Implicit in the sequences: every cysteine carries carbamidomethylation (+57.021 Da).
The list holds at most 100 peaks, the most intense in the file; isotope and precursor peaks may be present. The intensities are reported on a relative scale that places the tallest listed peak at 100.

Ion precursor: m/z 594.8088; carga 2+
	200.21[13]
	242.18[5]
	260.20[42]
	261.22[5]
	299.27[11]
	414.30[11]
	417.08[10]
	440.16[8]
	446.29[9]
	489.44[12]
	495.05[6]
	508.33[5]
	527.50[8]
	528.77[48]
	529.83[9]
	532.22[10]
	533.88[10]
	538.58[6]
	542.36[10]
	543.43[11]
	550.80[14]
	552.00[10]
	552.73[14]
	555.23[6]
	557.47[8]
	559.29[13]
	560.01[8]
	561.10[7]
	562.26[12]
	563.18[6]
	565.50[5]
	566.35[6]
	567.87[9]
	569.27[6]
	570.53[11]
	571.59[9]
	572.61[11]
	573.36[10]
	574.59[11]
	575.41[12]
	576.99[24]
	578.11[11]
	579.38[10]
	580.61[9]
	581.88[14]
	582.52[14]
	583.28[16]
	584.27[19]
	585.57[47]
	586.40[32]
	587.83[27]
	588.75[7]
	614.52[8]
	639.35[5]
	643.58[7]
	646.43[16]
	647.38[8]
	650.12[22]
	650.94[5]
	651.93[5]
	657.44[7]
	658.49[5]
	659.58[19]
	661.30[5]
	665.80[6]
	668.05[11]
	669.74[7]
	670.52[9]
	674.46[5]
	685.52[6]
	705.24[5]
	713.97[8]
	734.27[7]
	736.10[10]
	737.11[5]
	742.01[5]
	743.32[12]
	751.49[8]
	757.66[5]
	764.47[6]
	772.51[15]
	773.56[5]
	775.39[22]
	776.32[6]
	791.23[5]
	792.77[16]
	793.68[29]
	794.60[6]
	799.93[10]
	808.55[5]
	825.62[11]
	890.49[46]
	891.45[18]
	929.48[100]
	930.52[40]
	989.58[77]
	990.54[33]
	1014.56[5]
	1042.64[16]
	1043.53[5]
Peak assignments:
  260.20 y(2)
  446.29 y(4)
  575.41 y(5)
  646.43 y(6)
  775.39 y(7)
  890.49 y(8)
  989.58 y(9)
  200.21 b(2)
  299.27 b(3)
  414.30 b(4)
  543.43 b(5)
  614.52 b(6)
  929.48 b(9)
  1042.64 b(10)
  242.18 y(2)-18
  1014.56 a(10)
  585.57 prec-18^2
  647.38 y(6) iso1
  776.32 y(7) iso1
  891.45 y(8) iso1
  930.52 b(9) iso1
  990.54 y(9) iso1
  1043.53 b(10) iso1
Top candidate: AKVDEAEADIK
Assignment confidence: firm, 99%
Runners-up: none close
Modified residues: none; Molecular formula: C50H85N13O20; Monoisotopic mass: 1187.6034 Da; Matched intensity: 41%; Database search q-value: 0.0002; Source protein: Plastid lipid-associated protein/fibrillin conserved domain-containing protein (CHLRE_07g325736v5, A0A2K3DJF7); Position in protein: 472-482; Taxon: Chlamydomonas reinhardtii; Measured neutral mass: 1187.603 Da; Stretches of unproven order: A1-K2, A8-D9

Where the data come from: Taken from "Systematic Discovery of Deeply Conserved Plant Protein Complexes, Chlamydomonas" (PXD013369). Sample origin: Chlamydomonas reinhardtii. Conditions of this sample: run type: fraction series; strain: UTEX 2337 (cell wall-less); material: whole cells; extract: nuclear extract (CelLytic PN kit); method: size exclusion fractionation (BioSep-SEC-s4000), Orbitrap Fusion; fraction: 27. Protease used: trypsin. Expect fragment mass errors of up to 0.5 m/z.